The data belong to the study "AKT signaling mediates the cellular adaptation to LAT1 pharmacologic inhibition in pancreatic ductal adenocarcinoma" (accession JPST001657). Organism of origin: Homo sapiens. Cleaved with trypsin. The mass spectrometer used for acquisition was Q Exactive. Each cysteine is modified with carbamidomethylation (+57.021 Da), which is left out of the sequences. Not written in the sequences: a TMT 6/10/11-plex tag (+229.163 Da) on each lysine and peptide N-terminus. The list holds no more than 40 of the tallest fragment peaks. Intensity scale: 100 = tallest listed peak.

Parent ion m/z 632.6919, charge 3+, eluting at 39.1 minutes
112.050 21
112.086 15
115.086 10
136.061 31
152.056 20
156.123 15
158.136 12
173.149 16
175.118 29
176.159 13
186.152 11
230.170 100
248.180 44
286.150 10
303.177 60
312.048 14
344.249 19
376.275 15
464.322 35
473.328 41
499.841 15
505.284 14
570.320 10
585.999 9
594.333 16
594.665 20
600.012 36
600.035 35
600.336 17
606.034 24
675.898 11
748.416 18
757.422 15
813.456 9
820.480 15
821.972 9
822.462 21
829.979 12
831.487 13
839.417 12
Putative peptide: RDS[Phospho]TEAPKPK
Assignment confidence: 0.75
Lower-ranked matches: RDST[Phospho]EAPKPK, 0.20
Too few site-determining ions to place the modification firmly.
Organism: Homo sapiens | Neutral mass: 1895.054 Da
What each peak is (best match): 112.086 R-NH3 immonium, 230.170 tag ion, 376.275 y1, 464.322 y4++, 473.328 y2, 499.841 y5++, 570.320 b3-H3PO4, 600.035 precursor-H3PO4+++